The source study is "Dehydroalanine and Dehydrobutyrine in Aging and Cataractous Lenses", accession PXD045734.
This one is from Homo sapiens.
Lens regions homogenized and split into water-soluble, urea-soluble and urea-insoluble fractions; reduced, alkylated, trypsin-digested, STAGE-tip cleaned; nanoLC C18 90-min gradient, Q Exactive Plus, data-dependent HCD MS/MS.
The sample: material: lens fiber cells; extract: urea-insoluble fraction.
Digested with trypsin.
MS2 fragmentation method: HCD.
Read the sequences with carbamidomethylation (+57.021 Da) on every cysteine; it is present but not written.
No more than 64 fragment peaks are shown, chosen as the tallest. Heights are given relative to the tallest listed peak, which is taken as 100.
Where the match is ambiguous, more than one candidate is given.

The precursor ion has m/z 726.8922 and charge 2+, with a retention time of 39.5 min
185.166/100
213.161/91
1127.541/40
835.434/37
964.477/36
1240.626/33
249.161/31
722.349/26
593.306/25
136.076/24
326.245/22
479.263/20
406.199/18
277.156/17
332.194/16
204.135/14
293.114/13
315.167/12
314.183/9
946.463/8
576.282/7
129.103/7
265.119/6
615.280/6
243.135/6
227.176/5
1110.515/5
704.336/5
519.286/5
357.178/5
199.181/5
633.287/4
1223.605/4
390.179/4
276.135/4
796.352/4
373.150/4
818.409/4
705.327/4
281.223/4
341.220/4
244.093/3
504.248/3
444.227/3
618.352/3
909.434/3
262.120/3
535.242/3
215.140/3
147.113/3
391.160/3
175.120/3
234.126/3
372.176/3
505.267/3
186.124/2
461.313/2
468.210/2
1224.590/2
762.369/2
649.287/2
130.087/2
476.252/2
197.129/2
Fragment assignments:
147.11	y1
204.14	y2
332.19	y3
479.26	y4
593.31	y5
722.35	y6
835.43	y7
964.48	y8
1127.54	y9
1240.63	y10
213.16	b2
326.25	b3
618.35	b5
129.10	y1-18
130.09	y1-17
186.12	y2-18
314.18	y3-18
315.17	y3-17
576.28	y5-17
704.34	y6-18
705.33	y6-17
818.41	y7-17
946.46	y8-18
1110.52	y9-17
1223.61	y10-17
185.17	a2
199.18	internal-IL-28
215.14	internal-EL-28
227.18	internal-IL
234.13	internal-NF-28
243.14	internal-EL
244.09	internal-EN
249.16	internal-LY-28
262.12	internal-NF
265.12	internal-YE-28
276.14	internal-FQ
277.16	internal-LY
293.11	internal-YE
357.18	internal-LEN
372.18	internal-ELE
373.15	internal-ENF-18
390.18	internal-NFQ
391.16	internal-ENF
406.20	internal-LYE
504.25	internal-LENF
519.29	internal-ILYE
535.24	internal-YELE
136.08	imm(Y)
Candidate peptides:
  VILYELENFQGK [near certain, 99%]
Intensity explained: 93%
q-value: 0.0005
From protein: Beta-crystallin B3 (CRYBB3, P26998)
Location: 26-37
Species: Homo sapiens
Measured neutral mass: 1451.770 Da
Residues the ladder does not order: V1-I2